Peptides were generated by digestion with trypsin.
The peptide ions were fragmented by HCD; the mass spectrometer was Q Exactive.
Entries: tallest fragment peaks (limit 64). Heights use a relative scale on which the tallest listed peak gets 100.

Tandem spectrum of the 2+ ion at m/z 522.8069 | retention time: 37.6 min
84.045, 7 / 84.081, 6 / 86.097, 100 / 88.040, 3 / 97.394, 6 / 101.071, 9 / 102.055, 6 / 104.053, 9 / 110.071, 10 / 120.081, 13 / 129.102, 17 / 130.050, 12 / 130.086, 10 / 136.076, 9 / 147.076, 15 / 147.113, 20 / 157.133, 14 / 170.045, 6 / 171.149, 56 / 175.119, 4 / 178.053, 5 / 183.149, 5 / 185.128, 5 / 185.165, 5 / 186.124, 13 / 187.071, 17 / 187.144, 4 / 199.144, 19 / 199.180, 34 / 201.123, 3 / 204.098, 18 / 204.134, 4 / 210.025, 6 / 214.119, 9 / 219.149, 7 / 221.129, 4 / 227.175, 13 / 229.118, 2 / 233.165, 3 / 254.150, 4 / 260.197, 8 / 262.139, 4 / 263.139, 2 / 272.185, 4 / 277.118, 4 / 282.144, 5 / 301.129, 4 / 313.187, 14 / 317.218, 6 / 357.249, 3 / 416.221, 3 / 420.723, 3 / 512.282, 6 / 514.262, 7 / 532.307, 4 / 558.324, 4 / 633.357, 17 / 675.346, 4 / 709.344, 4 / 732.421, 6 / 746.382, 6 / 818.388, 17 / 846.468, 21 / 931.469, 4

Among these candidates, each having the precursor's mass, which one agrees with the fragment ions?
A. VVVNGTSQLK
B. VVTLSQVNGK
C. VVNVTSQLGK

VVNVTSQLGK, candidate C. Tally of matched b and y ions: 5 for A, 4 for B and 9 for C.

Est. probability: 99%
Peak identities: [(84.045, "imm(Q-NH3)"), (84.081, "imm(K-NH3)"), (86.097, "imm(L/I)"), (101.071, "imm(Q)"), (129.102, "y1-H2O"), (130.086, "y1-NH3"), (147.113, "y1"), (171.149, "a2"), (186.124, "y2-H2O"), (199.144, "b2"), (201.123, "VT internal"), (204.134, "y2"), (214.119, "VN internal"), (313.187, "b3"), (317.218, "y3"), (532.307, "y5"), (633.357, "y6"), (732.421, "y7"), (846.468, "y8")]